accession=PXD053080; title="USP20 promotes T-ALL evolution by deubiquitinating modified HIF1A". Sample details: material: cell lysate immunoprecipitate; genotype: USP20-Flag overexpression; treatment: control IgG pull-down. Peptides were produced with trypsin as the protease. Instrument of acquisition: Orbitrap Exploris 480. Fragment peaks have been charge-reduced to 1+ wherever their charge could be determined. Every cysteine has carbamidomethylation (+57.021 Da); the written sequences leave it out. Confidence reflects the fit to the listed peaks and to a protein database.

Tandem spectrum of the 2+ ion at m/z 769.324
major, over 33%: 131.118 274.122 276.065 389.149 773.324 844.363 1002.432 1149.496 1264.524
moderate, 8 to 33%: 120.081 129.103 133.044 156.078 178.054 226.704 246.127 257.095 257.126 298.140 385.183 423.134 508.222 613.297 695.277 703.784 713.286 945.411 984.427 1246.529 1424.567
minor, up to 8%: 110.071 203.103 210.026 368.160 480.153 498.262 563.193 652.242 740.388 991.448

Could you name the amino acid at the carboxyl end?
Residue: histidine (H).

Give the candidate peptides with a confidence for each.
#1 ICDFGTACDIQTH (99%)

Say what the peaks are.
y_1 (156.08); y_2 (257.13); y_3 (385.18); y_4 (498.26); y_5 (613.30); y_6 (773.32); y_7 (844.36); y_8 (945.41); y_9 (1002.43); y_10 (1149.50); y_11 (1264.52); y_12 (1424.57); b_2 (274.12); b_3 (389.15); y_3-NH3 (368.16); y_9-H2O (984.43); y_11-H2O (1246.53); y_12-H2O++ (703.78); a_2 (246.13); CD internal (276.07); CDF internal (423.13); CDFG internal (480.15); imm(H) (110.07); imm(F) (120.08); imm(C(cam)) (133.04)